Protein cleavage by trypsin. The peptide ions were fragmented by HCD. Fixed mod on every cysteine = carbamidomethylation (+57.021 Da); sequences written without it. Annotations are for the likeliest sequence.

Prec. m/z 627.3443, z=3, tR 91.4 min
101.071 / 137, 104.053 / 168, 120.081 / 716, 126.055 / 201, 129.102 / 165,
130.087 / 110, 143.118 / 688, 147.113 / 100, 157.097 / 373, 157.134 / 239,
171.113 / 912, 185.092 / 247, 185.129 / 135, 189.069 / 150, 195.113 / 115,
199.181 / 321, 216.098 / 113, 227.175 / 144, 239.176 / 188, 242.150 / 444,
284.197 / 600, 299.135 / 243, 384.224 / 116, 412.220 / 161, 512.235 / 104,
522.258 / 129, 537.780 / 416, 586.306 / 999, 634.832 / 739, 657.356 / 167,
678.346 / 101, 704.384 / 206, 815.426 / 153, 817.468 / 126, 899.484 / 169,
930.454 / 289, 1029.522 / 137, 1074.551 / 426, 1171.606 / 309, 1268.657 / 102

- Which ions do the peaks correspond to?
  [(101.07, "immonium Q"), (129.10, "y1-H2O"), (130.09, "y1-NH3"), (143.12, "a2"), (147.11, "y1"), (157.10, "SP-CO internal"), (171.11, "b2"), (185.09, "SP internal"), (195.11, "PP internal"), (199.18, "LL-CO internal"), (216.10, "QS internal"), (227.18, "LL internal"), (242.15, "LQ internal"), (284.20, "b3"), (537.78, "y8++"), (586.31, "y9++"), (634.83, "y10++"), (678.35, "y11++"), (704.38, "y5"), (817.47, "y6"), (1074.55, "y8"), (1171.61, "y9"), (1268.66, "y10")]

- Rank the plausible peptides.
  #1 AVLLQSPPPCISQWRK [99%]

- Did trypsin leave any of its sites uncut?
  The number of missed sites is 1: after R15.

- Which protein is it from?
  UMP-CMP kinase 2, mitochondrial (Cmpk2, Q3U5Q7), residues 278 to 293.

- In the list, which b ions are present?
  b2 and b3.